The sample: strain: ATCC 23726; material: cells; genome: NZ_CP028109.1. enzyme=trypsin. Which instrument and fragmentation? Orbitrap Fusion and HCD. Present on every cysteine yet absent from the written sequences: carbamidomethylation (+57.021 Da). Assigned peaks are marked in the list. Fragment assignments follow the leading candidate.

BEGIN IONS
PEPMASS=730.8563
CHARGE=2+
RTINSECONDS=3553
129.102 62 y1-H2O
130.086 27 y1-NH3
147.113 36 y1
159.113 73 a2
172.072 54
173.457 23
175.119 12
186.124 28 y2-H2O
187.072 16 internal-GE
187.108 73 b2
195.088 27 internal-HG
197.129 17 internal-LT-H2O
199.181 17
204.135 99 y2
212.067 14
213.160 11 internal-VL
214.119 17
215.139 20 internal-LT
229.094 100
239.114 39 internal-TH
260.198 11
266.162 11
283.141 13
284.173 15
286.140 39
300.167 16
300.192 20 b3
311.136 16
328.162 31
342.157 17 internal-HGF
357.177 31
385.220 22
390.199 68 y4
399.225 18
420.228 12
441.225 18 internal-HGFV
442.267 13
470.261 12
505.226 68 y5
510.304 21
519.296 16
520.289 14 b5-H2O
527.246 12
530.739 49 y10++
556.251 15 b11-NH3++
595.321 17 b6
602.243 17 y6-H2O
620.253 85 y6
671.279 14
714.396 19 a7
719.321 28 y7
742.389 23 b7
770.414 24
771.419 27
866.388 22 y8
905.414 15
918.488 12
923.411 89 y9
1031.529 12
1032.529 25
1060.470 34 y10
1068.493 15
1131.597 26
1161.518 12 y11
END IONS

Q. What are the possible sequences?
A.
1) SVLTHGFVN[Deamidated]DGEGK (high)

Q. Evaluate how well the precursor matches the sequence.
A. The m/z calculates to 730.8544, so the error is +2.5 ppm.

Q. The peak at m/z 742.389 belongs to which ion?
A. That's b7 at m/z 742.389, in other words the first 7 residues (SVLTHGF), charge 1+.

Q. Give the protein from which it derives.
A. Isoleucine--tRNA ligase (ileS, Q8RH47), residues 592 to 605.